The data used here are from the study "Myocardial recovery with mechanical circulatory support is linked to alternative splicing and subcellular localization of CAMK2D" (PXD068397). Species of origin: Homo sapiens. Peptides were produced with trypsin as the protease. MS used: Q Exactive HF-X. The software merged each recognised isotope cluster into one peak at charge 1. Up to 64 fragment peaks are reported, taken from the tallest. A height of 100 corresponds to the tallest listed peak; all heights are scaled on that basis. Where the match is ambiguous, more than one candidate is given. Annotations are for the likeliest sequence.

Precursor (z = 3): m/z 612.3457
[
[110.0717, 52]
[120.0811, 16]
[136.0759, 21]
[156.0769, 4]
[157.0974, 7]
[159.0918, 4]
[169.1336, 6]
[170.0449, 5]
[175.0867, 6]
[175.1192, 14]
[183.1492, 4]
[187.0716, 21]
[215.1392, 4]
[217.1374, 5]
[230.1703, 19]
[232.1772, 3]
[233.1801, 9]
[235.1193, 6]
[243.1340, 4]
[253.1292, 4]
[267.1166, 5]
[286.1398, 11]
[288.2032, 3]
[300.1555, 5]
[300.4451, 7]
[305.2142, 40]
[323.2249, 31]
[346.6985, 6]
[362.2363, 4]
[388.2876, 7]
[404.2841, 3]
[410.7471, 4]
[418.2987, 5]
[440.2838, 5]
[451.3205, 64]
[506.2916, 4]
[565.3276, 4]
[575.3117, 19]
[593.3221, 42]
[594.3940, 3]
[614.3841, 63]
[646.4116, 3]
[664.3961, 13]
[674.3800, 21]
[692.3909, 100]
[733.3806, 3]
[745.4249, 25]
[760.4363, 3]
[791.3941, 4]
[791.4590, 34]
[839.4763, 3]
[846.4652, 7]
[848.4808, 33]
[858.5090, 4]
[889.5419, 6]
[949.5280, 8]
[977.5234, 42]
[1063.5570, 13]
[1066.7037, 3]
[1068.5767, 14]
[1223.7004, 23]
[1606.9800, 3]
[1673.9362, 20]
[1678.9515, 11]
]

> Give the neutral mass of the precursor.
Take the m/z, subtract 1.00728, multiply what remains by 3, and you get 1834.015 Da.

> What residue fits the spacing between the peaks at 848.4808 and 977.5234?
The observed gap, 129.0426, agrees with the residue mass of glutamate (E), 129.0426.

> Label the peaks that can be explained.
immonium Y	136.0759
int(VG)	157.0974
int(GE)	187.0716
int(EL-CO)	215.1392
int(EL)	243.1340
int(VGE)	286.1398
int(GEL)	300.1555
intact tag	305.2142
b1	362.2363
y1	451.3205
b3	506.2916
a4	565.3276
b4-H2O	575.3117
b4	593.3221
y2	614.3841
a5	664.3961
b5-H2O	674.3800
b5	692.3909
y3	745.4249
b6	791.4590
b7	848.4808
y4	858.5090
a8	949.5280
b8	977.5234

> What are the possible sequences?
(tmtpro)-GSGSVVGELMYK(tmtpro) 0.99

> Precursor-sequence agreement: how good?
Using the theoretical m/z of 612.3458, one obtains an error of -0.2 ppm.

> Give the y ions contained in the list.
y1, y2, y3 and y4.

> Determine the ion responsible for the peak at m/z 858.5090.
The peak at m/z 858.5090 comes from y4, that is, the last 4 residues (LMYK), charge 1+.